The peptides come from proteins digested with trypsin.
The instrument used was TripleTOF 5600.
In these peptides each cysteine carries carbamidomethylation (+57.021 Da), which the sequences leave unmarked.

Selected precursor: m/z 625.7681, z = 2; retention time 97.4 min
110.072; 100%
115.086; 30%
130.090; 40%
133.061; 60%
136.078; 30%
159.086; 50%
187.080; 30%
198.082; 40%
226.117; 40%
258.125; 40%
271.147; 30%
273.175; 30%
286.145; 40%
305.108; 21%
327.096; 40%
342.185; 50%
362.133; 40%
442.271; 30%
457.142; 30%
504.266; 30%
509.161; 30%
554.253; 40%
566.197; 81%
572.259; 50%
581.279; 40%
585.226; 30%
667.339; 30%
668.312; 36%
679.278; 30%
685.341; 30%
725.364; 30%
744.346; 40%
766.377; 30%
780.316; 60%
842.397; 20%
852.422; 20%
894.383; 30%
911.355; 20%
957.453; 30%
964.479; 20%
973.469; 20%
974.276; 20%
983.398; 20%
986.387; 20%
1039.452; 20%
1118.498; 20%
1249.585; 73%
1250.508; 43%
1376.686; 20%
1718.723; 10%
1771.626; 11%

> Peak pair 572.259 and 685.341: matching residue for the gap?
Observed 113.082, residue mass 113.084, matched to leucine or isoleucine (L/I).

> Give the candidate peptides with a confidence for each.
1) DAVANTLGM(+15.99)GGDN 99%

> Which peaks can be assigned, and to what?
- 133.061: y1
- 305.108: y3
- 362.133: y4
- 509.161: y5
- 566.197: y6
- 679.278: y7
- 780.316: y8
- 286.145: b3
- 572.259: b6
- 685.341: b7
- 1118.498: b12
- 554.253: b6-H2O
- 667.339: b7-H2O
- 668.312: b7-NH3